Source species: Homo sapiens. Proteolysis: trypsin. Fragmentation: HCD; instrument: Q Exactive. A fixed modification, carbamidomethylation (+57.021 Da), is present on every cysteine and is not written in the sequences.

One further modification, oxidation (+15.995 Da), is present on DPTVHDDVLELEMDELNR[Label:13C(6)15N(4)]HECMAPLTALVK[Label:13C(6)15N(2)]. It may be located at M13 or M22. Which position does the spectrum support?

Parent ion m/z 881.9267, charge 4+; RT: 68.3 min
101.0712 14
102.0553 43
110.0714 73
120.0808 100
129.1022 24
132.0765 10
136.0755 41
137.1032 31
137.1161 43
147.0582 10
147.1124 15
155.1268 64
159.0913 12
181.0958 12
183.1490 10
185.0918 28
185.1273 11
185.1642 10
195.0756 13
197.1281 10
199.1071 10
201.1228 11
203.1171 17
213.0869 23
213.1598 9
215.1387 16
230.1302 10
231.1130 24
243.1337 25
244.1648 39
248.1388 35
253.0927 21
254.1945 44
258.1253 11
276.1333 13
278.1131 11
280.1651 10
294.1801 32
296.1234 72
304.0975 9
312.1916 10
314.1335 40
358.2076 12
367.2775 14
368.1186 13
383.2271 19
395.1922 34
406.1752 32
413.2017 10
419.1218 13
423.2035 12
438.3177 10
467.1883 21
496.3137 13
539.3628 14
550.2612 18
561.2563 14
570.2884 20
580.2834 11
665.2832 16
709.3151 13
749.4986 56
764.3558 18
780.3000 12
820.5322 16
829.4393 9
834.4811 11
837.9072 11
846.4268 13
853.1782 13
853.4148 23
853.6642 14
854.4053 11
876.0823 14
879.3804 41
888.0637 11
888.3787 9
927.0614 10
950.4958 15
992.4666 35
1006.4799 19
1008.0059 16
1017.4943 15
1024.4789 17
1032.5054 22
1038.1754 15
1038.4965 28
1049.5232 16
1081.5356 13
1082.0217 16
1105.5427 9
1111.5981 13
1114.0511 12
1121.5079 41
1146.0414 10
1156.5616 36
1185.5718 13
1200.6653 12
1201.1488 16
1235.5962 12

The modification resides on M13; written in full, DPTVHDDVLELEM[Oxidation]DELNR[Label:13C(6)15N(4)]HECMAPLTALVK[Label:13C(6)15N(2)]. The site that agrees with y16++ at 950.4958, y17++ at 1008.0059 and y10 at 1111.5981 is M13 and not M22.

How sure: 99%
Assigned peaks:
Imm-E: 102.0553
Imm-H: 110.0714
y1-H2O: 137.1161
y1: 155.1268
a2: 185.0918
b2-H2O: 195.0756
b2: 213.0869
y2: 254.1945
internal PLT-H2O: 294.1801
b3-H2O: 296.1234
internal PLT: 312.1916
b3: 314.1335
y3: 367.2775
internal HDD: 368.1186
internal APLT: 383.2271
b4-H2O: 395.1922
b4: 413.2017
y4: 438.3177
internal VHDD: 467.1883
internal PLTAL: 496.3137
y5: 539.3628
b5: 550.2612
b10++: 561.2563
b6: 665.2832
y7: 749.4986
y8: 820.5322
y14++: 829.4393
b8: 879.3804
y16++: 950.4958
b9: 992.4666
y17++: 1008.0059
y26+++: 1038.1754
y18-CH4SO++: 1049.5232
y18++: 1081.5356
y10: 1111.5981
y19-CH4SO++: 1114.0511
b10: 1121.5079
y19++: 1146.0414